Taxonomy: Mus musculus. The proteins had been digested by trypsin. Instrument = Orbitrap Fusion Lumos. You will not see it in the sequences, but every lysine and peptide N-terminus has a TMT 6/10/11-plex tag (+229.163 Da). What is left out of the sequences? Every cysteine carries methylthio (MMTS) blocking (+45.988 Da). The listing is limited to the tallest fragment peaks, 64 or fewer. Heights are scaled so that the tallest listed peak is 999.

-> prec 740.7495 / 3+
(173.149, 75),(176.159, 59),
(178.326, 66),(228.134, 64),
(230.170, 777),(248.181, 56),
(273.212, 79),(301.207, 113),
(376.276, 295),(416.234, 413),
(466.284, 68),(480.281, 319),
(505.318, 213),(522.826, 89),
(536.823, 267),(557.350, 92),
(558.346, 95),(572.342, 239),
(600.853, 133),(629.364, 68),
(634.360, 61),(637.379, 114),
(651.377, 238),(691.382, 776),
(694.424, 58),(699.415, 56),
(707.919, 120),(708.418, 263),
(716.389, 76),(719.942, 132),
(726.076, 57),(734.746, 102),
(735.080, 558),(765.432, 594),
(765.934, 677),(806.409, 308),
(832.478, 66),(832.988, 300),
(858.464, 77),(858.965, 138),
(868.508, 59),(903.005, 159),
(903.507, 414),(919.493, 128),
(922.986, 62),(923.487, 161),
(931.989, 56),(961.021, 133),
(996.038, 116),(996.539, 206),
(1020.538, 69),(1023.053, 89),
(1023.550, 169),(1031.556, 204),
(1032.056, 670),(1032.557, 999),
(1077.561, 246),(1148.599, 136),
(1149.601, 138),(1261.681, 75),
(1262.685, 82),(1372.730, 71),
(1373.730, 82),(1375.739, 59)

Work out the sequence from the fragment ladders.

The neutral mass calculated from the precursor m/z 740.7495 and charge 3+ is 2219.227 Da.

y series from the C-terminal end, starting value H2O + H+ (19.018):
y1 376.276: +357.258 = K(+229.16)
y2 505.318: +129.042 = E
y3 634.360: +129.042 = E
y4 691.382: +57.022 = G
y5 806.409: +115.027 = D
y6 919.493: +113.084 = L/I
y7 1020.538: +101.045 = T
y8 1077.561: +57.023 = G
y9 1148.599: +71.038 = A
y10 1261.681: +113.082 = L/I
What is left from the last y ion to MH+: 958.55 = an unread stretch

b series, read from the N-terminus, starting from a proton (1.007):
b1 301.207: +300.200 = A with the terminal +229.16
b2 416.234: +115.027 = D

b 416.234 plus y 1261.681 differs from the neutral mass plus two protons by 543.33 = tentatively K(+229.16) + W, order unknown

These steps get as far as AD[543.33 Da]LAGTLDGEEK, leaving the gaps open. Read L as L or I.

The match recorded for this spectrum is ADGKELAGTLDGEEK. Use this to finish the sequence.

The gap of 543.33 is GK(tmt)E, calculated 543.322.
The whole peptide comes to 2219.225 Da, against 2219.227 measured.

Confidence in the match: 99%
Peaks accounted for: y1 at 376.276; y2 at 505.318; y3 at 634.360; y4 at 691.382; y5 at 806.409; y6 at 919.493; y7 at 1020.538; y8 at 1077.561; y9 at 1148.599; y10 at 1261.681; y13^2 at 903.005; b1 at 301.207; b2 at 416.234; b5^2 at 480.281; b6^2 at 536.823; b7^2 at 572.342; b8^2 at 600.853; b9^2 at 651.377; b10^2 at 707.919; b11^2 at 765.432; b13^2 at 858.464; b14^2 at 922.986; a1 at 273.212; prec-H2O^3 at 734.746; prec-NH3^3 at 735.080; whole tag at 230.170; b11^2 iso1 at 765.934; b13^2 iso1 at 858.965; y9 iso1 at 1149.601; y10 iso1 at 1262.685